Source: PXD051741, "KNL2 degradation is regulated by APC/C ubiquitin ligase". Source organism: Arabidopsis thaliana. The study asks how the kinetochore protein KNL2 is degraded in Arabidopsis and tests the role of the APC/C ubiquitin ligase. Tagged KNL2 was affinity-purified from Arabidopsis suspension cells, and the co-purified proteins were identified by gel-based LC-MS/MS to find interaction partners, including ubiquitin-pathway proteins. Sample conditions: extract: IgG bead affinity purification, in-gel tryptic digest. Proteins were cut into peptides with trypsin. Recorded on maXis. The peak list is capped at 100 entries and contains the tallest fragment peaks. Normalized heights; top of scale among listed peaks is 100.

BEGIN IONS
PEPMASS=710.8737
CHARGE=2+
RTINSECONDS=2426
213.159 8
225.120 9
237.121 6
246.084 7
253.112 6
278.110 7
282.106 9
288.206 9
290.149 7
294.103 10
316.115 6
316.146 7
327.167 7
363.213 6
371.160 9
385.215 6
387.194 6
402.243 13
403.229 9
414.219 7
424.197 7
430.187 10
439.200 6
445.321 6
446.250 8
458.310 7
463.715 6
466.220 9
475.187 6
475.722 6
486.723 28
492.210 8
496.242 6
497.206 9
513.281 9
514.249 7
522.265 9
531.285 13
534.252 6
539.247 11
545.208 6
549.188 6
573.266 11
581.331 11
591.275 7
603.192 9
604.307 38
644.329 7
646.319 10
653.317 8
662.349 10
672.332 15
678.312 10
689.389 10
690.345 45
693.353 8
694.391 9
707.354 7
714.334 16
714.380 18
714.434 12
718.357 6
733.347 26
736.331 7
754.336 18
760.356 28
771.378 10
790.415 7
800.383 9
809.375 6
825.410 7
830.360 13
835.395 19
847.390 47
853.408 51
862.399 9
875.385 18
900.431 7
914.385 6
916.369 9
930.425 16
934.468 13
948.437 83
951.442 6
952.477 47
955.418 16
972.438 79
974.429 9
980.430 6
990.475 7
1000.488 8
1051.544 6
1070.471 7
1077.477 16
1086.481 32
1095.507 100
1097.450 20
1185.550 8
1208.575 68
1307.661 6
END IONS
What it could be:
* LVIFTNESNIDR, 99%
Calculated monoisotopic mass: 1419.7358 Da
Error: -2.1 ppm
Share of listed intensity explained: 31%
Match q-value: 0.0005
Precursor neutral mass: 1419.733 Da
Ions assigned:
- b2, 213.159
- y2, 290.149
- y3-H2O, 385.215
- y3, 403.229
- y7 2+, 424.197
- internal FTNE, 492.210
- y9-H2O 2+, 539.247
- y5, 604.307
- y6, 733.347
- y7-NH3, 830.360
- y7, 847.390
- y8-H2O, 930.425
- y8, 948.437
- y9, 1095.507
- y10, 1208.575
- y11, 1307.661